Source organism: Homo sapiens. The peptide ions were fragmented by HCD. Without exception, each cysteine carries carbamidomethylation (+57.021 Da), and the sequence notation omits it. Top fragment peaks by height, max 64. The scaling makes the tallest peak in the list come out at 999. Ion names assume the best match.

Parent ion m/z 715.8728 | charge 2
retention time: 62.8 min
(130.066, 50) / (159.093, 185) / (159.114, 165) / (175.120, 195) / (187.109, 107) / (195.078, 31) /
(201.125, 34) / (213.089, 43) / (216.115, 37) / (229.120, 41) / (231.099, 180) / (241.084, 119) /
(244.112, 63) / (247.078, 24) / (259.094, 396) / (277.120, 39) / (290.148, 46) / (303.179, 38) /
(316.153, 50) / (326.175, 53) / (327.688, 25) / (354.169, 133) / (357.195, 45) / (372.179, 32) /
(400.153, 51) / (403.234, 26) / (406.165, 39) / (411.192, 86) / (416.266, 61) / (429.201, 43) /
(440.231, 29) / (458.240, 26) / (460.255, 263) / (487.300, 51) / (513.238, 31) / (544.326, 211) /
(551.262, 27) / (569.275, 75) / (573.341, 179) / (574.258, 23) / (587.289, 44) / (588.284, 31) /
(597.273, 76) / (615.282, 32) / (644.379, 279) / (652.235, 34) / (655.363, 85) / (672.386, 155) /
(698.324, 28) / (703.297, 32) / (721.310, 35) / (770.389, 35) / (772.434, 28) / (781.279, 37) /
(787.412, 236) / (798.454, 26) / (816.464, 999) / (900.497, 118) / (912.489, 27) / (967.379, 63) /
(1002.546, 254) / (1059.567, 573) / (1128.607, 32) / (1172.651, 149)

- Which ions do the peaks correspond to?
  imm(W) 159.093 | y1 175.120 | internal LD-28 201.125 | internal GW-28 216.115 | internal LD 229.120 | a2 231.099 | b2-18 241.084 | internal GW 244.112 | b2 259.094 | y2 290.148 | b3-18 354.169 | internal LGW 357.195 | b3 372.179 | y3 403.234 | b4-18 411.192 | b4 429.201 | internal LGWT 458.240 | y4 460.255 | y5 573.341 | a5 587.289 | b5-18 597.273 | b5 615.282 | y6 644.379 | b6-18 698.324 | y8-18 798.454 | y8 816.464 | y9 1002.546 | y10 1059.567 | y11 1172.651

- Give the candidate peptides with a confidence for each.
  1. EELGWTAALGLDR (almost certain)